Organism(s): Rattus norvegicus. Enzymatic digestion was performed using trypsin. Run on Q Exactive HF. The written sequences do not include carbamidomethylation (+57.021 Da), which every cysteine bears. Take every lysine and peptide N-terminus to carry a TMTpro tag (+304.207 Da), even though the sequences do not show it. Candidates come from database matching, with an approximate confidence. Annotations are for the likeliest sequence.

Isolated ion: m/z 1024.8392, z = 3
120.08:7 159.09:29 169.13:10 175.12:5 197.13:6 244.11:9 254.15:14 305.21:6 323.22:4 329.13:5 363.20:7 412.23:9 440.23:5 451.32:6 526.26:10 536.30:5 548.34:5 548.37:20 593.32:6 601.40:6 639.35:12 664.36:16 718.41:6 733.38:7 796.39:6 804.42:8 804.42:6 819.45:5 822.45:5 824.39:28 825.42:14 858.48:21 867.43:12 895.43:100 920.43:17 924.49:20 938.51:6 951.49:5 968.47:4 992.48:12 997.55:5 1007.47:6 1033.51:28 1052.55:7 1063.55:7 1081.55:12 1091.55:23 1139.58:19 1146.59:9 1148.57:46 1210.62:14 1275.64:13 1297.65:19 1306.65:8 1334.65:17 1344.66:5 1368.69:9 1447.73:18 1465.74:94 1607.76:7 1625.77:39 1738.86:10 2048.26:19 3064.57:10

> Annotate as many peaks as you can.
175.12  y1 +R
363.20  y3 +TS
526.26  y4 +Y
639.35  y5 +L
825.42  y6 +W
938.51  y7 +L
1052.55  y8 +N
1139.58  y9 +S
1210.62  y10 +A
1297.65  y11 +S
1368.69  y12 +A
1465.74  y13 +P
733.38  y13^2+
1625.77  y14 +C
1738.86  y15 +L
536.30  b3 +GSS
593.32  b4 +G
664.36  b5 +A
824.39  b6 +C
895.43  b7 +A
992.48  b8 +P
1091.55  b9 +V
1148.57  b10 +G
1334.65  b11 +W
1447.73  b12 +L
1607.76  b13 +C
796.39  a6
867.43  a7
1063.55  a9
1306.65  a11
169.13  internal PV-CO
197.13  internal PV
244.11  internal GW
254.15  internal PVG
329.13  internal CAP
440.23  internal PVGW
159.09  Imm-W
305.21  whole tag

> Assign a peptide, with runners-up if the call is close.
#1 GSSGACAPVGWLCPASASNLWLYTSR: near certain

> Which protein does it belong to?
Cadherin EGF LAG seven-pass G-type receptor 2 (Celsr2, A6HV01), residues 46 to 71.

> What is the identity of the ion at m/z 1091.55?
At m/z 1091.55: b9, corresponding to the first 9 residues (GSSGACAPV), charge 1+.